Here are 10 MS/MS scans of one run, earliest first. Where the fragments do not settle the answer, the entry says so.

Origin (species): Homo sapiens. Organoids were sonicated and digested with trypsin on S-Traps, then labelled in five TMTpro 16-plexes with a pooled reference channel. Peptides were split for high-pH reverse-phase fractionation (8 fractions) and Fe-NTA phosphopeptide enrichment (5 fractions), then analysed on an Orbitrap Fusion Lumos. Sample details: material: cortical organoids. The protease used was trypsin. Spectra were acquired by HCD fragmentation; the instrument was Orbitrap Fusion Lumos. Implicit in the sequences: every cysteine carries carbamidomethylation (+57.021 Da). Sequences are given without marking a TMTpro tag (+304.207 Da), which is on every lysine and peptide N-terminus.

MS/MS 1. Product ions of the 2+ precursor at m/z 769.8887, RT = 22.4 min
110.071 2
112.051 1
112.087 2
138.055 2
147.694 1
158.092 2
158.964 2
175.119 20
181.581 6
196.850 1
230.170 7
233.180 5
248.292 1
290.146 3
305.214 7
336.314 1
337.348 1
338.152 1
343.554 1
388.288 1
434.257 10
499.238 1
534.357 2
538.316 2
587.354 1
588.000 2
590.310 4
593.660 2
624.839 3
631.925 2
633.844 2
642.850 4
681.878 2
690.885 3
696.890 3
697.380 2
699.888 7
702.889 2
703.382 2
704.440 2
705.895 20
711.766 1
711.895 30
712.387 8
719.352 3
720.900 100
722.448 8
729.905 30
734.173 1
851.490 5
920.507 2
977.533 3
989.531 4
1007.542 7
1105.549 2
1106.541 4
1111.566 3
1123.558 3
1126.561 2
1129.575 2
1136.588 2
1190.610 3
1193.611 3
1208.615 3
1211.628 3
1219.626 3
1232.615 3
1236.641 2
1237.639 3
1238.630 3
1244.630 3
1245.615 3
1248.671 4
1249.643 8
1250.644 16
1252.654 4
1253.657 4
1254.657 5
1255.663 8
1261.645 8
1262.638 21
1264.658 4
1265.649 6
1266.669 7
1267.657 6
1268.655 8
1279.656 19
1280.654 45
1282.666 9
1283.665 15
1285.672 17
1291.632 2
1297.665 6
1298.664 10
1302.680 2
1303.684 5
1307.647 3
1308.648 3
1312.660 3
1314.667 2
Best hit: ESS[+79.9663]EKDR, 0.75; ES[+79.9663]SEKDR, 0.20
Too few site-determining ions to place the modification firmly.
Marked peaks for the first candidate: 112.087: immonium R-NH3, 158.092: y1-NH3, 175.119: y1, 290.146: y2, 305.214: cleaved tag, 434.257: b1, 590.310: b3-H3PO4, 633.844: b6-H3PO4++, 704.440: y3-H2O, 719.352: b4-H3PO4, 720.900: p-H3PO4++, 722.448: y3, 851.490: y4, 920.507: y5-H3PO4, 1007.542: y6-H3PO4, 1232.615: b5-NH3

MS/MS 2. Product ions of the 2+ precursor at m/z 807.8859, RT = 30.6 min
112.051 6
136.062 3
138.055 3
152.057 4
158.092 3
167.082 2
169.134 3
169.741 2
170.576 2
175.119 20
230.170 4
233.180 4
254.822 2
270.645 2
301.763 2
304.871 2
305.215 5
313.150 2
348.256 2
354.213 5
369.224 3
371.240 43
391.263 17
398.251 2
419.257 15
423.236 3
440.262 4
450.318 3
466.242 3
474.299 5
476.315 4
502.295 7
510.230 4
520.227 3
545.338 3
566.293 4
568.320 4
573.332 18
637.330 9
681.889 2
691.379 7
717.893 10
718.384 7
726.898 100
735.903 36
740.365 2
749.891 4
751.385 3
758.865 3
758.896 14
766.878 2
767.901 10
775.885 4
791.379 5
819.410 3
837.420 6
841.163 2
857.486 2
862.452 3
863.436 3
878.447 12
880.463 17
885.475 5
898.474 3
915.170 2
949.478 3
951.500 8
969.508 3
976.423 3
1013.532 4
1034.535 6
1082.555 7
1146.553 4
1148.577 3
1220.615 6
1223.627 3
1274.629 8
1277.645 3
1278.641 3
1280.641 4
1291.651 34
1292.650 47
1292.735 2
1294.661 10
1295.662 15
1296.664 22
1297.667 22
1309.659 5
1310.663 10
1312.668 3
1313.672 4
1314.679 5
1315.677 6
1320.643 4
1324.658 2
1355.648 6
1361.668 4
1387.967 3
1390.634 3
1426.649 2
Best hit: NM[+15.9949]APSQQS[+79.9663]PVR, 0.99
Chemical formula: C57[13C]7H109N18[15N]2O24PS
Intensity explained: 28%
Backbone bonds with an ion: 6 of 10
Marked peaks: 158.092: y1-NH3, 175.119: y1, 305.215: cleaved tag, 313.150: internal PSQ, 354.213: y3-NH3, 371.240: y3, 391.263: a1, 419.257: b1, 440.262: y4-H3PO4, 502.295: b2-CH4SO, 520.227: y4-H2O, 566.293: b2, 568.320: y5-H3PO4, 573.332: b3-CH4SO, 637.330: b3, 758.896: p-H3PO4++, 775.885: p-CH4SO++, 880.463: y8-H3PO4, 885.475: b6-CH4SO, 949.478: b6, 951.500: y9-H3PO4, 1013.532: b7-CH4SO, 1146.553: b8-H3PO4

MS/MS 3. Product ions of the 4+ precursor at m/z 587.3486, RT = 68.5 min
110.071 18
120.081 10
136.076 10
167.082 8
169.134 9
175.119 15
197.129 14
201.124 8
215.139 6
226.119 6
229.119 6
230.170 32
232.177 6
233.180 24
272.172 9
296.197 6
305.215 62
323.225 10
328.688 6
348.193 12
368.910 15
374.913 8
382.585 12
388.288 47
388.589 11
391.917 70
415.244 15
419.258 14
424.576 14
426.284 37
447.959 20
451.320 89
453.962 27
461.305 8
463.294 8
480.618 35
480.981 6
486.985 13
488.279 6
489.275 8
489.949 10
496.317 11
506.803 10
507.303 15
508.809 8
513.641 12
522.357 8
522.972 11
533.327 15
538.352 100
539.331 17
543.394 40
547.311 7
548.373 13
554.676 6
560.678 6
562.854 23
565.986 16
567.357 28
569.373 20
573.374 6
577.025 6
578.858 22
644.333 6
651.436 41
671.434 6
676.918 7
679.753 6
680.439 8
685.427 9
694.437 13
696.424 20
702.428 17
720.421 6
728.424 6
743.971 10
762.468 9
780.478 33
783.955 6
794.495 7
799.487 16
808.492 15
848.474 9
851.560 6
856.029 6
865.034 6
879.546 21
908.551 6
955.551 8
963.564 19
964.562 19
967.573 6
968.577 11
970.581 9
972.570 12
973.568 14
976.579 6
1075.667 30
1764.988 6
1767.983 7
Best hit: NKPRS[+79.9663]PVVELSK, 0.99
Chemical formula: C83[13C]21H180N21[15N]6O30P
Intensity explained: 38%
Backbone bonds with an ion: 9 of 11
Marked peaks: 296.197: internal PVV, 305.215: cleaved tag, 368.910: b4+++, 419.258: b1, 424.576: b5+++, 426.284: b2++, 451.320: y1, 489.949: b7+++, 522.972: b8+++, 538.352: y2, 562.854: p-H3PO4++++, 565.986: b9+++, 651.436: y3, 685.427: b7-H3PO4++, 762.468: y4-H2O, 780.478: y4, 783.955: b8++, 799.487: b9-H3PO4++, 848.474: b9++, 851.560: b2, 856.029: b10-H3PO4++, 879.546: y5, 955.551: y11-H2O++, 964.562: y11++, 1075.667: y7

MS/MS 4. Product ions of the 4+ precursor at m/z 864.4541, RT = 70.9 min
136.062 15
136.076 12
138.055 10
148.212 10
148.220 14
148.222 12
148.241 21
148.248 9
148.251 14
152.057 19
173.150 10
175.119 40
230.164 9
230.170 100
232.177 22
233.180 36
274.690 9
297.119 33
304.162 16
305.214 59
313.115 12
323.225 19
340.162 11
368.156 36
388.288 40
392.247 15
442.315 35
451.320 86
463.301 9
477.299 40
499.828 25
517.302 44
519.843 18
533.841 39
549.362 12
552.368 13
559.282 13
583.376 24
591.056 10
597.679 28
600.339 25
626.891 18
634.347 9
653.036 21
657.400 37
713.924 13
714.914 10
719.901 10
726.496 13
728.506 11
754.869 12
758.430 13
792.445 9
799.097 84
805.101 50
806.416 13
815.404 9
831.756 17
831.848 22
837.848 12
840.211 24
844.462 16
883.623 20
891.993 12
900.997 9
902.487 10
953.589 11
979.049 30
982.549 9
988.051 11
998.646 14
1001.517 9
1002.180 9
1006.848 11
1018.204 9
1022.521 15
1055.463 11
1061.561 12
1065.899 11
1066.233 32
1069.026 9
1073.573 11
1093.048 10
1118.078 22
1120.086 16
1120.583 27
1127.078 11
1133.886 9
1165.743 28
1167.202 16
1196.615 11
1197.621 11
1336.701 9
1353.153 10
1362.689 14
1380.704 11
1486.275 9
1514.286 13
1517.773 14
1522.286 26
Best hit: SKELVSSSSS[+79.9663]GSDSDSEVDKK, 0.35; SKELVSSSS[+79.9663]SGSDSDSEVDKK, 0.25; SKELVSSSSSGS[+79.9663]DSDSEVDKK, 0.25; SKELVSSS[+79.9663]SSGSDSDSEVDKK, 0.05
Too few site-determining ions to place the modification firmly.
Marked peaks for the first candidate: 305.214: cleaved tag, 392.247: b1, 442.315: y2++, 451.320: y1, 477.299: b3++, 499.828: y3++, 533.841: b4++, 549.362: y4++, 583.376: b5++, 626.891: b6++, 657.400: y6++, 713.924: b8++, 714.914: y7++, 758.430: y8++, 883.623: y2, 953.589: b3, 998.646: y3, 1022.521: b15-H3PO4++, 1165.743: b5

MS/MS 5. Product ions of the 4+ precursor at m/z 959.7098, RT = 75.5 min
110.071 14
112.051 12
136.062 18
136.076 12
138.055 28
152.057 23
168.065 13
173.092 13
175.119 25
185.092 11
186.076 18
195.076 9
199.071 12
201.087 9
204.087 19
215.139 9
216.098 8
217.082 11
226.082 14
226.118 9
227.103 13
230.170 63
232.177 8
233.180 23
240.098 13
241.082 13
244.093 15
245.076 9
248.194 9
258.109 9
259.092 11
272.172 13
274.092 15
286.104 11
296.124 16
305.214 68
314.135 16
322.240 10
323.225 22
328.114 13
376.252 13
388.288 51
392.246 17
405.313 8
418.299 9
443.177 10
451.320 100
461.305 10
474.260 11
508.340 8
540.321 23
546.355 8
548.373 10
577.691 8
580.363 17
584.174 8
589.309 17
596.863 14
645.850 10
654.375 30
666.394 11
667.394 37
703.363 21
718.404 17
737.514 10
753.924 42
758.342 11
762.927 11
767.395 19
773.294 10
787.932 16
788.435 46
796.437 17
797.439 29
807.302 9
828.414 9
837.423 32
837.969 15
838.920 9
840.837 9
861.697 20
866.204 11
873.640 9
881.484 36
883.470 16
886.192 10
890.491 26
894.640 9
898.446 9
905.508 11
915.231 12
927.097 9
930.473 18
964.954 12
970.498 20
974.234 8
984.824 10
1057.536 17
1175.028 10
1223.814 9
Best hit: KAS[+79.9663]SDLDQASVSPSEEENSESSSESEK, 0.50; KASS[+79.9663]DLDQASVSPSEEENSESSSESEK, 0.45
Too few site-determining ions to place the modification firmly.
Marked peaks for the first candidate: 296.124: internal PSE-H2O, 305.214: cleaved tag, 314.135: internal PSE, 443.177: internal PSEE, 451.320: y1, 540.321: b5-H3PO4++, 580.363: y2, 589.309: b5++, 596.863: b6-H3PO4++, 645.850: b6++, 654.375: b7-H3PO4++, 667.394: y3, 703.363: b7++, 718.404: b8-H3PO4++, 737.514: b1, 753.924: b9-H3PO4++, 767.395: b8++, 796.437: y4, 797.439: b10-H3PO4++, 837.423: b10-H2O++, 883.470: y5, 890.491: b12-H3PO4++, 930.473: b12-H2O++, 970.498: y6, 1057.536: y7

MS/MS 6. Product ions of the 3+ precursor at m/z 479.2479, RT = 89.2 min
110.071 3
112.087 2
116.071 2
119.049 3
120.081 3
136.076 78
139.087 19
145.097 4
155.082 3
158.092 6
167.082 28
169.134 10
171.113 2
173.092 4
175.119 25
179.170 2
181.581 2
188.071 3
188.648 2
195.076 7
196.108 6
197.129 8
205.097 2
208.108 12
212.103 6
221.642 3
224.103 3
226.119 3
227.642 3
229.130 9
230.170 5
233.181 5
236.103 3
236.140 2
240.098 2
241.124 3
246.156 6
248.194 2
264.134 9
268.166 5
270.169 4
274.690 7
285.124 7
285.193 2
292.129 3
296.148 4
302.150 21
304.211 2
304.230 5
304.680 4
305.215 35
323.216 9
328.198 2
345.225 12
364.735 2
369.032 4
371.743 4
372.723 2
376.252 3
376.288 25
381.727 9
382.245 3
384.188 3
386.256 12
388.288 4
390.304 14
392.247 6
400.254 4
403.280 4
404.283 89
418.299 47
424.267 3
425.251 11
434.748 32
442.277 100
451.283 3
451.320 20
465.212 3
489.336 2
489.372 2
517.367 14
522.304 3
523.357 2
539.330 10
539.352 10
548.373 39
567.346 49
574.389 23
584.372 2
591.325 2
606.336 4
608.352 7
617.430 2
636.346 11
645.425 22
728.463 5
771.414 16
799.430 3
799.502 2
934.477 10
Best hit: VYYS[+79.9663]PPVAR, 0.99
Chemical formula: C58[13C]7H100N13[15N]2O19P
Intensity explained: 51%
Backbone bonds with an ion: 7 of 8
Marked peaks: 112.087: immonium R-NH3, 136.076: immonium Y, 158.092: y1-NH3, 169.134: internal PV-CO, 171.113: internal VA, 175.119: y1, 197.129: internal PV, 221.642: y4++, 229.130: y2-NH3, 246.156: y2, 268.166: internal PVA, 270.169: y5++, 304.680: y6-H3PO4++, 305.215: cleaved tag, 328.198: y3-NH3, 345.225: y3, 376.288: a1, 404.283: b1, 424.267: y4-H2O, 425.251: y4-NH3, 442.277: y4, 522.304: y5-NH3, 539.330: y5, 539.352: a2, 567.346: b2, 608.352: y6-H3PO4, 771.414: y7-H3PO4, 799.430: b4-H3PO4, 934.477: y8-H3PO4

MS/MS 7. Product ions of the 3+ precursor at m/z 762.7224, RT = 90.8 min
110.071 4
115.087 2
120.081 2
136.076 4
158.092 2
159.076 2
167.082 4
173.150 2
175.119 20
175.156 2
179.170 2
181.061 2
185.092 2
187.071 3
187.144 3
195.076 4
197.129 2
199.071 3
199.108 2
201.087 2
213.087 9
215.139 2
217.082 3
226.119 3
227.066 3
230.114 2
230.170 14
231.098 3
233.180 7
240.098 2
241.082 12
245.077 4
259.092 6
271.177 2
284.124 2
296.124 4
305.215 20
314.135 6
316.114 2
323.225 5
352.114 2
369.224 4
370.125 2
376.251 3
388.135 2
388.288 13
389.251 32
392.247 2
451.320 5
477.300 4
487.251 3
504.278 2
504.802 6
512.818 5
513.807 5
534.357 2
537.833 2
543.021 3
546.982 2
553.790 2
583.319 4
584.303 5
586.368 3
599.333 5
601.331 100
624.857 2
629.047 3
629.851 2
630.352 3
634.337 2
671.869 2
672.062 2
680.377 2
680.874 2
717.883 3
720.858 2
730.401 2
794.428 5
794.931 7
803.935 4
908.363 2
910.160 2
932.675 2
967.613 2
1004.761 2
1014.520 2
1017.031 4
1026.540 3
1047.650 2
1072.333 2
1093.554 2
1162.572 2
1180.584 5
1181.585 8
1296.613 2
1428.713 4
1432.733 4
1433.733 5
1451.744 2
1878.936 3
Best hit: SKS[+79.9663]DSYTLDPDTLR, 0.85; S[+79.9663]KSDSYTLDPDTLR, 0.10
Too few site-determining ions to place the modification firmly.
Chemical formula: C83[13C]14H159N20[15N]4O36P
Intensity explained: 53%
Backbone bonds with an ion: 7 of 13
Marked peaks for the first candidate: 136.076: immonium Y, 158.092: y1-NH3, 175.119: y1, 185.092: internal DP-CO, 187.144: internal TL-CO, 197.129: internal TL-H2O, 199.071: internal DT-H2O, 213.087: internal DP, 215.139: internal TL, 217.082: internal DT, 271.177: y2-NH3, 296.124: internal PDT-H2O, 305.215: cleaved tag, 314.135: internal PDT, 389.251: y3, 392.247: b1, 487.251: y4-NH3, 504.278: y4, 504.802: b4-H3PO4++, 553.790: b4++, 583.319: y5-H2O, 584.303: y5-NH3, 601.331: y5, 629.851: b6-H3PO4++, 630.352: b6-H3PO4++ 13C, 680.377: b7-H3PO4++, 680.874: b7-H3PO4++ 13C, 794.428: b9-H3PO4++, 794.931: b9-H3PO4++ 13C, 1093.554: y9, 1162.572: y10-H2O, 1180.584: y10

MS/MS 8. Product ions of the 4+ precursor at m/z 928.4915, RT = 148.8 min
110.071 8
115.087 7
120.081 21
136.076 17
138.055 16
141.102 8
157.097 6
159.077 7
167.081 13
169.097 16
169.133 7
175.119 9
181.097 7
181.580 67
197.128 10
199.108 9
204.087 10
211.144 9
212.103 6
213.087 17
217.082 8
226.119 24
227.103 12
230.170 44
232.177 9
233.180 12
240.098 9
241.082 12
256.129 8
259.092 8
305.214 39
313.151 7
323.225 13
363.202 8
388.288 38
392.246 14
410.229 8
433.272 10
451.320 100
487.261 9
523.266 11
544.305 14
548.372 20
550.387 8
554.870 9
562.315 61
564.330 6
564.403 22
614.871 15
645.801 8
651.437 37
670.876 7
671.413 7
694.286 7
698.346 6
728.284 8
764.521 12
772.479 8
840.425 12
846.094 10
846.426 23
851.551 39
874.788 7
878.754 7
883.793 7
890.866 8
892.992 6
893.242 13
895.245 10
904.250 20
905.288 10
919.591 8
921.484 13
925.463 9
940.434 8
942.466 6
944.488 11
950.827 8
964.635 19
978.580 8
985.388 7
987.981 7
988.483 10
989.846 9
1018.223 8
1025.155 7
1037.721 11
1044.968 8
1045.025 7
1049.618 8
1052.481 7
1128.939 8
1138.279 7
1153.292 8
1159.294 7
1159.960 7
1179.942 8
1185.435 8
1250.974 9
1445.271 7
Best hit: STS[+79.9663]PRDDEDIISEKEENILSLSLK, 0.85; ST[+79.9663]SPRDDEDIISEKEENILSLSLK, 0.10
Too few site-determining ions to place the modification firmly.
Chemical formula: C138[13C]21H268N33[15N]6O58P
Intensity explained: 28%
Backbone bonds with an ion: 10 of 23
Marked peaks for the first candidate: 305.214: cleaved tag, 392.246: b1, 451.320: y1, 523.266: b7-H3PO4++, 562.315: b3-H3PO4, 564.403: y2, 651.437: y3, 694.286: b9++, 728.284: internal PRDDED, 764.521: y4, 851.551: y5, 878.754: b17+++, 964.635: y6, 1049.618: y13++

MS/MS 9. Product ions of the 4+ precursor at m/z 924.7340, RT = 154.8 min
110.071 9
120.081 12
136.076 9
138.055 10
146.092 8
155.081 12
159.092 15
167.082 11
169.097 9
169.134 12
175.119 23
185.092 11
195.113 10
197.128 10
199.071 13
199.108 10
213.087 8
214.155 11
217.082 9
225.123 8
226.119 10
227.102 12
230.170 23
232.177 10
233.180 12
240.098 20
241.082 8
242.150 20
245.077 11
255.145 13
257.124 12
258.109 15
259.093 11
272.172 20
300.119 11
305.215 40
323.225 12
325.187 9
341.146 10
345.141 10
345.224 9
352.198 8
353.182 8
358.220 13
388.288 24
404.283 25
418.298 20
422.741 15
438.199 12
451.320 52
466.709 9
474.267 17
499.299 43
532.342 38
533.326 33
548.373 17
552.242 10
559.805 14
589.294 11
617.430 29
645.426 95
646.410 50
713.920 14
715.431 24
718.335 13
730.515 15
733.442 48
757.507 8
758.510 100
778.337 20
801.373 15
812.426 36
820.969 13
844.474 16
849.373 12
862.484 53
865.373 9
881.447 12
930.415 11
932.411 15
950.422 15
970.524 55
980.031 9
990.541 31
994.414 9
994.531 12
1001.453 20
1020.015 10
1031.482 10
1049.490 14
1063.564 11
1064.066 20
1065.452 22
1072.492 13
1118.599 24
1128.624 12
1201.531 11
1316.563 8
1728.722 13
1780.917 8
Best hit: VELSEQQLQLWPSDVDKLS[+79.9663]PTDNLPR, 0.99
Chemical formula: C148[13C]14H262N37[15N]4O54P
Intensity explained: 36%
Backbone bonds with an ion: 11 of 25
Marked peaks: 159.092: immonium W, 175.119: y1, 255.145: y2-NH3, 272.172: y2, 300.119: internal PSD, 305.215: cleaved tag, 325.187: internal NLP, 345.141: internal SEQ, 404.283: b1, 499.299: y4, 533.326: b2, 646.410: b3, 713.920: y10-H3PO4++, 715.431: b4-H2O, 733.442: b4, 812.426: y7, 820.969: y12-H3PO4++, 844.474: b5-H2O, 862.484: b5, 881.447: y8-H3PO4, 970.524: y15-H3PO4++, 990.541: b6, 994.531: y9-H3PO4, 1063.564: y16-H3PO4++, 1064.066: y16-H3PO4++ 13C, 1118.599: b7

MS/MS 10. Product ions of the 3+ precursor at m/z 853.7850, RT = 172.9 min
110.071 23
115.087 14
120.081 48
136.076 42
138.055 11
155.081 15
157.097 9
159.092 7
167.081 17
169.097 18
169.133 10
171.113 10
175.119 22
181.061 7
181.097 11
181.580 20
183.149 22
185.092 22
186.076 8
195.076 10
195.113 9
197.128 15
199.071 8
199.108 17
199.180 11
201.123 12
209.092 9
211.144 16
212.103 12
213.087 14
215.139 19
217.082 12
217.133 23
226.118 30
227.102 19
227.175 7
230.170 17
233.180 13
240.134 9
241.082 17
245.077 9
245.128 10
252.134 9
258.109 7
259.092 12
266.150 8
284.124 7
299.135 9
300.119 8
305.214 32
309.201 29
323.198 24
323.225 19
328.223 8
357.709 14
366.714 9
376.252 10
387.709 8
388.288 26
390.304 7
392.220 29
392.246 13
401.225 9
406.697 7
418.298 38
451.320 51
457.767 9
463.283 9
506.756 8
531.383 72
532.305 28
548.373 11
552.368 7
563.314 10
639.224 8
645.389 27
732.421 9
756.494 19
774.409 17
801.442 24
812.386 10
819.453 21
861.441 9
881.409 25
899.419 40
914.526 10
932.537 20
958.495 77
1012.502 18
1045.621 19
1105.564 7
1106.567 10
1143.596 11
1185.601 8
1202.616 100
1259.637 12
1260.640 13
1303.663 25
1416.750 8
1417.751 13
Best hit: SAS[+79.9663]LSSLLITPFPSPNSSLTR, 0.99
Chemical formula: C104[13C]7H185N26[15N]2O38P
Intensity explained: 36%
Backbone bonds with an ion: 11 of 20
Marked peaks: 120.081: immonium F, 175.119: y1, 299.135: internal SPN, 305.214: cleaved tag, 328.223: internal LIT, 387.709: y7++, 392.246: b1, 463.283: b2, 532.305: b3-H3PO4, 563.314: y5, 645.389: b4-H3PO4, 732.421: b5-H3PO4, 774.409: y7, 812.386: b5-H2O, 819.453: b6-H3PO4, 861.441: y8, 899.419: b6-H2O, 932.537: b7-H3PO4, 958.495: y9, 1012.502: b7-H2O, 1045.621: b8-H3PO4, 1105.564: y10, 1106.567: y10 13C, 1143.596: b8, 1202.616: y11, 1303.663: y12, 1416.750: y13, 1417.751: y13 13C